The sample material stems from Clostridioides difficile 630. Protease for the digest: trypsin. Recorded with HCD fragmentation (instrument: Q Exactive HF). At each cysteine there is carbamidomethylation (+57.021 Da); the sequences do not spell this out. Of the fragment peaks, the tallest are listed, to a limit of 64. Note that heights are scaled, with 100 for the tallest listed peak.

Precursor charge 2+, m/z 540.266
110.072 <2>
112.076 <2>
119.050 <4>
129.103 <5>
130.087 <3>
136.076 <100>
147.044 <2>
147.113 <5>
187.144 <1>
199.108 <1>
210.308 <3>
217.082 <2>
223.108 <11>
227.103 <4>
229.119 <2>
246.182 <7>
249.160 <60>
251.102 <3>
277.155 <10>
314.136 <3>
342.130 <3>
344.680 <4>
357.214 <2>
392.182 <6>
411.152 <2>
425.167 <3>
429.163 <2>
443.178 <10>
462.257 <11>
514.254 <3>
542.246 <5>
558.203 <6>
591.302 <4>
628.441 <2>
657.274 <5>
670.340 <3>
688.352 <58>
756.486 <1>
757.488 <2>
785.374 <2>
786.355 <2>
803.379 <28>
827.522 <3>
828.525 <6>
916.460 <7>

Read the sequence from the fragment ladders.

The precursor has m/z 540.266 and charge 2+, which gives a neutral mass of 1078.517 Da.

y fragments, read from the C-terminus, starting with one water and one proton (19.018):
y1 147.113: +128.095 = K
y2 246.182: +99.069 = V
y4 462.257: +216.075 = tentatively D + T, or E + S, order unknown
y5 591.302: +129.045 = E
y6 688.352: +97.050 = P
y7 803.379: +115.027 = D
y8 916.460: +113.081 = L/I
What remains between the final y ion and the whole peptide (MH+)? 163.06 = Y

The b series goes from the N-terminus, and its starting value is a proton (1.007):
b2 277.155: +276.148 = tentatively L/I + Y, order unknown
b3 392.182: +115.027 = D

What the steps support is YLDPE<216.075>VK; they leave the rest open. Any L could be I.

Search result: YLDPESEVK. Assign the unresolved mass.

SE accounts for the 216.075 gap (calc. 216.075).
The peptide's calculated mass is 1078.518 Da.

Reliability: 0.99
Fragment annotation:
147.113 → y1
246.182 → y2
462.257 → y4
591.302 → y5
688.352 → y6
344.680 → y6++
803.379 → y7
916.460 → y8
277.155 → b2
392.182 → b3
129.103 → y1-H2O
130.087 → y1-NH3
357.214 → y3-H2O
670.340 → y6-H2O
785.374 → y7-H2O
786.355 → y7-NH3
249.160 → a2
199.108 → int PE-CO
217.082 → int ES
227.103 → int PE
229.119 → int LD
314.136 → int PES
342.130 → int DPE
429.163 → int DPES
443.178 → int PESE
542.246 → int PESEV
136.076 → Imm-Y